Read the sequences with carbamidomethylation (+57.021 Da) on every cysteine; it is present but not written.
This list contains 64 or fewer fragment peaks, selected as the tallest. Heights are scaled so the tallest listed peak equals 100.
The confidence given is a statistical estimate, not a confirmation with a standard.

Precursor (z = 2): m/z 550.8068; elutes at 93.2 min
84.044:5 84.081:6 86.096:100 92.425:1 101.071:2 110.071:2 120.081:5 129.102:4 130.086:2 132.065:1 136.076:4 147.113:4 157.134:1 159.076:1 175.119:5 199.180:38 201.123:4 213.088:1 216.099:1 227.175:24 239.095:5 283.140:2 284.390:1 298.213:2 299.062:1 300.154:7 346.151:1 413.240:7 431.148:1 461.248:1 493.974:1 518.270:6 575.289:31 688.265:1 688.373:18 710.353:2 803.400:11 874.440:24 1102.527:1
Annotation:
175.119 y1 +R
461.248 y4 +TNA
518.270 y5 +G
575.289 y6 +G
688.373 y7 +I
803.400 y8 +D
874.440 y9 +A
227.175 b2 +LL
298.213 b3 +A
413.240 b4 +D
199.180 a2
159.076 int. GT
216.099 int. TN
300.154 int. LAD
86.096 imm L/I
Plausible peptides:
#1 LLADIGGTNAR - confident, 99%
Chemical formula: C46H81N15O16
Mass error: +0.4 ppm
Share of listed intensity explained: 82%
Backbone bonds with an ion: 7 of 10
Protein's organism: Helicobacter pylori
Residues whose order the peaks leave open: T8-A10

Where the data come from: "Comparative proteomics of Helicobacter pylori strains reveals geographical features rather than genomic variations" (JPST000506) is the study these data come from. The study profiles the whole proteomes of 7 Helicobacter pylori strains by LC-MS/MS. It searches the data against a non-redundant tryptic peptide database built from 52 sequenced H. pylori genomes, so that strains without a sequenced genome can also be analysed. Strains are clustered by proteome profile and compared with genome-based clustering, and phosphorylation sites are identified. The sample: organism: Helicobacter pylori. Proteolysis: trypsin.